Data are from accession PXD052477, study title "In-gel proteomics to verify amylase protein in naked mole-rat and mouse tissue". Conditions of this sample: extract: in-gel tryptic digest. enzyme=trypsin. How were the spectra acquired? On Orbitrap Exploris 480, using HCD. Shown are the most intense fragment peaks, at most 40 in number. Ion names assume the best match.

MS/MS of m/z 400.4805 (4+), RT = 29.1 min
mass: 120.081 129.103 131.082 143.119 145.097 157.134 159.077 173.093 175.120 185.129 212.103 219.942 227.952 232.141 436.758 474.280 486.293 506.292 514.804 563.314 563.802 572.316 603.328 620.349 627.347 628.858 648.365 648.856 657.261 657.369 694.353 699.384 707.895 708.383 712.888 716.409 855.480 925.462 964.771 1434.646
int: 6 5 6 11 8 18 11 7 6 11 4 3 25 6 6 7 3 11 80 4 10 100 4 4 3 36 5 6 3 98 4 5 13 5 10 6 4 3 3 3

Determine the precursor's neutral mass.
1597.893 Da, where the mass equals 4 times (m/z − 1.00728).

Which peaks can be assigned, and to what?
175.120	y1
232.141	y2
474.280	y4
603.328	y5
716.409	y6
436.758	y7++
486.293	y8++
514.804	y9++
572.316	y10++
628.858	y11++
657.369	y12++
707.895	y13++
185.129	b2
563.314	b11++
699.384	y6-NH3
855.480	y7-NH3
506.292	y9-NH3++
563.802	y10-NH3++
648.365	y12-H2O++
648.856	y12-NH3++
157.134	a2
131.082	int(TG-CO)
145.097	int(AT-CO)
159.077	int(TG)
173.093	int(AT)

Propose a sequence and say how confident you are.
LATGLDGVRIENKGR
Chance of being right: 99%
Next best: nothing close

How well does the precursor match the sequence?
Error in ppm: +1.8 (calculated m/z 400.4798).

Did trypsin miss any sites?
Missed after R9 and K13; count 2.

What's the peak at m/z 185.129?
The peak at m/z 185.129 comes from b2, that is, the first 2 residues (LA), charge 1+.

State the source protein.
Opioid binding protein/cell adhesion molecule-like (Opcml, G5E8G3, Mus musculus), residues 263 to 277 (not unique: other genes encoding it, 2).